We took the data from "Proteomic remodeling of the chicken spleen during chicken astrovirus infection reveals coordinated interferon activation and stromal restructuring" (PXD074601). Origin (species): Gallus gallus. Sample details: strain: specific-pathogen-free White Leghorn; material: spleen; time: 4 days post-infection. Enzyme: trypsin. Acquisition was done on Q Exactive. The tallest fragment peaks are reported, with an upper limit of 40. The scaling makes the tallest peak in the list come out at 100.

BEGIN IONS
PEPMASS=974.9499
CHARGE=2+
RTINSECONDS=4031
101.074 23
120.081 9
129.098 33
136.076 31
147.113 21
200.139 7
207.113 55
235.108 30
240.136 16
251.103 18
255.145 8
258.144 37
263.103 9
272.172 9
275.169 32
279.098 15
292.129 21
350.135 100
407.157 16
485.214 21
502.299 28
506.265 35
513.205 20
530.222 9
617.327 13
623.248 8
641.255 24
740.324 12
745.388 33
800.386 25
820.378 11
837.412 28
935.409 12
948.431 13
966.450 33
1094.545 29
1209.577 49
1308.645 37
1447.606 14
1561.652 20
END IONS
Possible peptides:
1. SFDYQVDKEGYDNIQK (confidence 0.99)
Mods: none
Monoisotopic mass: 1947.8850 Da
Protein match: Fibrinogen alpha chain (FGA, P14448)
Residues: 187-202
Residues the ladder does not order: S1-F2, G10-Y11
Assigned peaks:
120.081	imm F
136.076	imm Y
147.113	y1
207.113	a2
235.108	b2
251.103	internal-DY-CO
258.144	y2-NH3
263.103	internal-FD
275.169	y2
279.098	internal-DY
292.129	internal-YQ
350.135	b3
407.157	internal-DYQ
502.299	y4
513.205	b4
617.327	y5
623.248	b5-H2O
641.255	b5
740.324	b6
800.386	y13++
820.378	y7-NH3
837.412	y7
966.450	y8
1094.545	y9
1209.577	y10
1308.645	y11
1447.606	b12
1561.652	b13